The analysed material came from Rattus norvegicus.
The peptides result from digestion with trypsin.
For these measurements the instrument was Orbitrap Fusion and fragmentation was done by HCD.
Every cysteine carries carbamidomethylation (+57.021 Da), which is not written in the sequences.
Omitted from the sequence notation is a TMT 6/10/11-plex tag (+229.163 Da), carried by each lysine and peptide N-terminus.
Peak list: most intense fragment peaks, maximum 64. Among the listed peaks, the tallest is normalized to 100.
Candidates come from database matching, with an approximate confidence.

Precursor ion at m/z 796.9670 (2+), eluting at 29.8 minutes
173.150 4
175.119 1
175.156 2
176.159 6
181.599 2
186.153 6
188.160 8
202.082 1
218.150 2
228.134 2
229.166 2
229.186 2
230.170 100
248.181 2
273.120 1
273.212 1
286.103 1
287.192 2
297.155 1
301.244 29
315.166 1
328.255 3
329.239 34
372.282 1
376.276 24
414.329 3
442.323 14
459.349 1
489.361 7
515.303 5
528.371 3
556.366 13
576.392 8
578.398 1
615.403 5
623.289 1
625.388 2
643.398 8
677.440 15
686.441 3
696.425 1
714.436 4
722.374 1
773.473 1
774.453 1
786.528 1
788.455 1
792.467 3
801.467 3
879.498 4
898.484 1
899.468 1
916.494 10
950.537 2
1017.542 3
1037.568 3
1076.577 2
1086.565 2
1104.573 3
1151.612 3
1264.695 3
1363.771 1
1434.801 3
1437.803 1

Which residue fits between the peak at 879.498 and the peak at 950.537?
The residue matching the gap of 71.039 is alanine (A), residue mass 71.037.

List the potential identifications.
VLNSASDTSLK
ID confidence: very high

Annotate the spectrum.
y1 +K 376.276, y2 +L 489.361, y3 +S 576.392, y4 +T 677.440, y5 +D 792.467, y6 +S 879.498, y7 +A 950.537, y8 +S 1037.568, y9 +N 1151.612, y10 +L 1264.695, b1 +V 329.239, b2 +L 442.323, b3 +N 556.366, b4 +S 643.398, b5 +A 714.436, b6 +S 801.467, b7 +D 916.494, b8 +T 1017.542, b9 +S 1104.573, y5-H2O 774.453, b4-H2O 625.388, b5-H2O 696.425, b7-H2O 898.484, b7-NH3 899.468, b9-H2O 1086.565, a1 301.244, a2 414.329, a3 528.371, a4 615.403, a5 686.441, a6 773.473, a9 1076.577, p-NH3^2 788.455, internal NS 202.082, internal LN 228.134, internal NSA 273.120, internal LNS-H2O 297.155, internal LNS 315.166, tag ion 230.170

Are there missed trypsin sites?
It has none.

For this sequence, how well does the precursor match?
The theoretical value, m/z 796.9666, yields a relative error of +0.5 ppm.